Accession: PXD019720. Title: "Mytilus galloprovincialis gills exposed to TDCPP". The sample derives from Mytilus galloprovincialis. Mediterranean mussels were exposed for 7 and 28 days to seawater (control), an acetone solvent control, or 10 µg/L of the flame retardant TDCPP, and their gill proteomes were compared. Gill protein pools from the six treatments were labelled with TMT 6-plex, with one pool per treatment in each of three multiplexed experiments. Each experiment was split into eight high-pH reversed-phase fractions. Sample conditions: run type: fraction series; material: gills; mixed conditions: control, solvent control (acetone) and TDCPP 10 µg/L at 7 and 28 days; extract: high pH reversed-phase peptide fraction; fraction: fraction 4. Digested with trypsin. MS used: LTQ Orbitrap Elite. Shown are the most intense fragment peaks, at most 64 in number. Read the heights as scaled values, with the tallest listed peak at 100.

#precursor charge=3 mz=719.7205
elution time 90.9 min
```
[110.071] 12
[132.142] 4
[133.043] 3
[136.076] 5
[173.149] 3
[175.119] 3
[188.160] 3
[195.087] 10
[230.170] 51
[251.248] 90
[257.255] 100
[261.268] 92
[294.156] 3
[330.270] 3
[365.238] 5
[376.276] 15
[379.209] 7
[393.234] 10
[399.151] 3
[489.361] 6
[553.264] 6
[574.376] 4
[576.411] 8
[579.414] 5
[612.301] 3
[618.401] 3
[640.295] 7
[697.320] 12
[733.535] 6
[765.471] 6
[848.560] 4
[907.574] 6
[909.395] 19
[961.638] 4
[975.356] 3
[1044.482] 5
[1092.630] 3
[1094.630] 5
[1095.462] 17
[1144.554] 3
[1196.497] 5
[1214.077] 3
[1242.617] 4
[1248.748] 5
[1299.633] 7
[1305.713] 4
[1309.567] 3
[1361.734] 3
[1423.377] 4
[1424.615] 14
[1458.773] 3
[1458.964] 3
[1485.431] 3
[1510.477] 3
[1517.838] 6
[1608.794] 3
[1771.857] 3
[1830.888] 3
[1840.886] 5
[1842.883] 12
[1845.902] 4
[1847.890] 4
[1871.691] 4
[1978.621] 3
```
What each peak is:
m/z 376.276: y1 +K(tmt)
m/z 733.535: y2 +K(tmt)
m/z 848.560: y3 +D
m/z 961.638: y4 +L
m/z 1248.748: y7 +ADT
m/z 1517.838: y10 +GPD
m/z 393.234: b1 +(tmt)-Y
m/z 553.264: b2 +C(cam)
m/z 640.295: b3 +S
m/z 697.320: b4 +G
m/z 909.395: b6 +PD
m/z 1095.462: b8 +AD
m/z 1196.497: b9 +T
m/z 1424.615: b11 +LD
m/z 365.238: a1
m/z 612.301: a3
m/z 399.151: int(PDAD)
m/z 133.043: immonium C(cam)
m/z 136.076: immonium Y
m/z 230.170: cleaved tag
Rank 1: (tmt)-YC(cam)SGPDADTLDK(tmt)K(tmt)
Match confidence: 0.99
Modifications: a TMT 6/10/11-plex tag on the N-terminus, carbamidomethylation on C2, a TMT 6/10/11-plex tag on K12 and a TMT 6/10/11-plex tag on K13
Molecular formula: C85[13C]12H156N19[15N]3O30S
Precursor error: +0.2 ppm
Intensity explained: 30%
Backbone bonds with an ion: 10 of 12
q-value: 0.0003
Protein match: Dystonin (MGAL_10B005240, A0A8B6H9N8)
Position in protein: 3482-3494
Observed mass: 2156.140 Da